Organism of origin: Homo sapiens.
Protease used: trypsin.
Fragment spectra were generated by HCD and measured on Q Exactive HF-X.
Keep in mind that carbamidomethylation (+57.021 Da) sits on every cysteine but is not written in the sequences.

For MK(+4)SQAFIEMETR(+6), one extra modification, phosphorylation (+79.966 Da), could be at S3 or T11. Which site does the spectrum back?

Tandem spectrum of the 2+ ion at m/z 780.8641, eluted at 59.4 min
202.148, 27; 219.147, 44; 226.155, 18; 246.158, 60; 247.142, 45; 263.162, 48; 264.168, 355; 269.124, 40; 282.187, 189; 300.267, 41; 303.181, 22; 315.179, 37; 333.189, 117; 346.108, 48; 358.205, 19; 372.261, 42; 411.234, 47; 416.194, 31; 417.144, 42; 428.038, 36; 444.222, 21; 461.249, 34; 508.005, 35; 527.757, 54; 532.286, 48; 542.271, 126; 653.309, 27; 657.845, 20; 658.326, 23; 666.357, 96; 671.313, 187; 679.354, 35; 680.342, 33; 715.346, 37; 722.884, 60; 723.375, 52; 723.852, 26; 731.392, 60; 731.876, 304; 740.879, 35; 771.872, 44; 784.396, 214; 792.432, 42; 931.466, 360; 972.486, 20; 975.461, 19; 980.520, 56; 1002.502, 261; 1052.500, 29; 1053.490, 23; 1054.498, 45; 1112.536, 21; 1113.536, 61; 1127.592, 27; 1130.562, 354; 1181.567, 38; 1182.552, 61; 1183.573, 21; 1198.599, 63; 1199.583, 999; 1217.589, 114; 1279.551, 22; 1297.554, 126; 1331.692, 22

The position is S3, as in MK(+4)S(ph)QAFIEMETR(+6). Checked against y7 at 931.466, y8 at 1002.502 and y9 at 1130.562: S3 fits, no fit for T11.

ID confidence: 0.99
Peak assignments:
- 246.16: b2-H2O
- 247.14: b2-NH3
- 264.17: b2
- 282.19: y2
- 333.19: b3-H3PO4
- 411.23: y3
- 461.25: b4-H3PO4
- 532.29: b5-H3PO4
- 542.27: y4
- 666.36: y11-H3PO4++
- 671.31: y5
- 679.35: b6-H3PO4
- 715.35: y11++
- 731.88: prec-H3PO4++
- 784.40: y6
- 792.43: b7-H3PO4
- 931.47: y7
- 1002.50: y8
- 1113.54: y9-NH3
- 1130.56: y9
- 1181.57: b10-H3PO4
- 1199.58: y10-H3PO4
- 1279.55: b10
- 1297.55: y10
- 1331.69: y11-H3PO4